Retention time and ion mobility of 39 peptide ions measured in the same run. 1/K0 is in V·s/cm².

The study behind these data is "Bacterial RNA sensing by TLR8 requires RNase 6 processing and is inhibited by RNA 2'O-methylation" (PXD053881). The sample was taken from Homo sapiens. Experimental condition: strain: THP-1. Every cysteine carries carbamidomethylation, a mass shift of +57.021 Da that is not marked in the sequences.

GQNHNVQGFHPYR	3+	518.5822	10.1	0.821
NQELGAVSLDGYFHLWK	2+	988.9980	83.8	1.274
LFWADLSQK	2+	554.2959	66.6	0.883
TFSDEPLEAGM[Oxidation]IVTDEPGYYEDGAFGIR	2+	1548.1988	84.5	1.456
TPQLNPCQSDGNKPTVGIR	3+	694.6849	33.4	0.902
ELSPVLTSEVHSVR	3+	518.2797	43.9	0.853
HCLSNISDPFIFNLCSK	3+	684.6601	76.1	0.861
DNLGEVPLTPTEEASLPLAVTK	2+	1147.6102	82.1	1.243
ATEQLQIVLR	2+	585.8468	51.4	0.900
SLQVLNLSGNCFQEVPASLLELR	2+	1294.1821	90.7	1.326
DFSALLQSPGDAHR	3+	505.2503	57.6	0.786
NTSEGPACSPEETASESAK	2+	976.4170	15.1	1.113
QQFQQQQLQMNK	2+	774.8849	25.2	1.002
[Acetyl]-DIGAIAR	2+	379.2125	32.5	0.739
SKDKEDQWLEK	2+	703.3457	11.1	0.968
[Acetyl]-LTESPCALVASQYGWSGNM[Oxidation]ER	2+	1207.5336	75.7	1.244
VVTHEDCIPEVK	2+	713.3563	22.8	0.989
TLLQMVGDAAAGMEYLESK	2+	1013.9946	91.7	1.190
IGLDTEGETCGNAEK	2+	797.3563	24.3	1.017
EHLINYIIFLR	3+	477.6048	79.8	0.763
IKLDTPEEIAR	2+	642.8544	37.4	0.950
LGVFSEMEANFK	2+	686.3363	74.4	0.973
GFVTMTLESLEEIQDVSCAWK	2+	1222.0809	94.9	1.289
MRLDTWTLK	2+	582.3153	49.9	0.911
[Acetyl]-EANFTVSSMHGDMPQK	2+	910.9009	45.7	1.116
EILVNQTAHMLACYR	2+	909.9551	63.4	1.156
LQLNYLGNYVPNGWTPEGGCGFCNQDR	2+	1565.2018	84.3	1.412
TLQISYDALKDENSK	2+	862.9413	46.4	1.107
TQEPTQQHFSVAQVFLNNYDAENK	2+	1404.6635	72.2	1.344
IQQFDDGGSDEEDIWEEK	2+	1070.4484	61.4	1.166
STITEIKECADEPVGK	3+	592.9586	34.1	0.859
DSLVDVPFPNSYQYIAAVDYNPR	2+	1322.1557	87.5	1.316
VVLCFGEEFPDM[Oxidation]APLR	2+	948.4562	78.5	1.132
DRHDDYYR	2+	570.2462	5.9	0.870
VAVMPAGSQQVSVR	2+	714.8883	34.8	0.992
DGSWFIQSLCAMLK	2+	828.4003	95.2	1.064
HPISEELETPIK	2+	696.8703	34.9	0.961
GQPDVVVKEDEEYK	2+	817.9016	22.8	1.085
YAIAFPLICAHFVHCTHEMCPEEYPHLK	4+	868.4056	74.7	1.044